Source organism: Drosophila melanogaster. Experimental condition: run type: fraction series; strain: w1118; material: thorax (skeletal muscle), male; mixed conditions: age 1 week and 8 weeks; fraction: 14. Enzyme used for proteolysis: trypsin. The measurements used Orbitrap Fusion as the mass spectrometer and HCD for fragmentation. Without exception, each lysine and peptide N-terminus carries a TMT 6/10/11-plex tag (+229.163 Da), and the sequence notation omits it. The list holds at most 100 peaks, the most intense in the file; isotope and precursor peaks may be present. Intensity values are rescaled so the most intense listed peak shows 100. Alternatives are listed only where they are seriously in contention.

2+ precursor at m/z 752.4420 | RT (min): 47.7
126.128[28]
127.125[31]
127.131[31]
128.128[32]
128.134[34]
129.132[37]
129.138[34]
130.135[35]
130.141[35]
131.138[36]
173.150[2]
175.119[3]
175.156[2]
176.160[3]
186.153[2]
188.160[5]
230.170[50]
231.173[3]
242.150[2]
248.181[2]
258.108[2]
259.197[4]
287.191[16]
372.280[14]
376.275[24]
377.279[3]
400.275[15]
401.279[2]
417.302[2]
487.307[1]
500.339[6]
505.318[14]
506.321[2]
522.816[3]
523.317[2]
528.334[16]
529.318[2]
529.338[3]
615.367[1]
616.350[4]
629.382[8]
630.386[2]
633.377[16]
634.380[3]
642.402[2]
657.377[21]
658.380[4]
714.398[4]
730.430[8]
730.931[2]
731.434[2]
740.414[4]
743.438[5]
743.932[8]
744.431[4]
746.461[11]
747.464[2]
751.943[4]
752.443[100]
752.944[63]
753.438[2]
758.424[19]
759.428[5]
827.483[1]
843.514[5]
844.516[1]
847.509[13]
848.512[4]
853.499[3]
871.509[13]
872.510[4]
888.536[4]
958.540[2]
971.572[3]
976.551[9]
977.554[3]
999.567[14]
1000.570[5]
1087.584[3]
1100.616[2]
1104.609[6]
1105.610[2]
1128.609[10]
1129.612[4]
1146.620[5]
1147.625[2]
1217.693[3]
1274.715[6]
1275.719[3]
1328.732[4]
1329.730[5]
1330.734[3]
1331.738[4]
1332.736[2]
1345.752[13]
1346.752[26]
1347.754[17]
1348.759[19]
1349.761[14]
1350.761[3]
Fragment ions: reporter ion = 126.128, reporter ion = 127.125, reporter ion = 127.131, reporter ion = 128.128, reporter ion = 128.134, reporter ion = 129.132, reporter ion = 129.138, reporter ion = 130.135, reporter ion = 130.141, reporter ion = 131.138, cleaved tag = 230.170, cleaved tag 13C = 231.173, internal LQ = 242.150, internal QE = 258.108, a1 = 259.197, b1 = 287.191, a2 = 372.280, y1 = 376.275, y1 13C = 377.279, b2 = 400.275, b2 13C = 401.279, y2-H2O = 487.307, a3 = 500.339, y2 = 505.318, y2 13C = 506.321, b3 = 528.334, b3 13C = 529.338, y3-H2O = 615.367, y3-NH3 = 616.350, a4 = 629.382, a4 13C = 630.386, y3 = 633.377, y3 13C = 634.380, b4 = 657.377, b4 13C = 658.380, a5 = 730.430, a5 13C = 731.434, b5-H2O = 740.414, p-H2O 2+ = 743.438, p-NH3 2+ = 743.932, p-NH3 2+ 13C = 744.431, y4 = 746.461, y4 13C = 747.464, p 2+ = 752.443, p 2+ 13C = 752.944, b5 = 758.424, b5 13C = 759.428, a6 = 843.514, a6 13C = 844.516, y5 = 847.509, y5 13C = 848.512, b6-H2O = 853.499, b6 = 871.509, b6 13C = 872.510, y6-H2O = 958.540, a7 = 971.572, y6 = 976.551, y6 13C = 977.554, b7 = 999.567, b7 13C = 1000.570, y7-NH3 = 1087.584, a8 = 1100.616, y7 = 1104.609, y7 13C = 1105.610, b8 = 1128.609, b8 13C = 1129.612, y8 = 1217.693
Candidate sequences: {"GLQETLQEK": "very strong, 99%"}
Mods: only the fixed ones | Precursor error: -1.0 ppm | Protein's organism: Drosophila melanogaster | Neutral mass: 1502.869 Da | Residues whose order the peaks leave open: none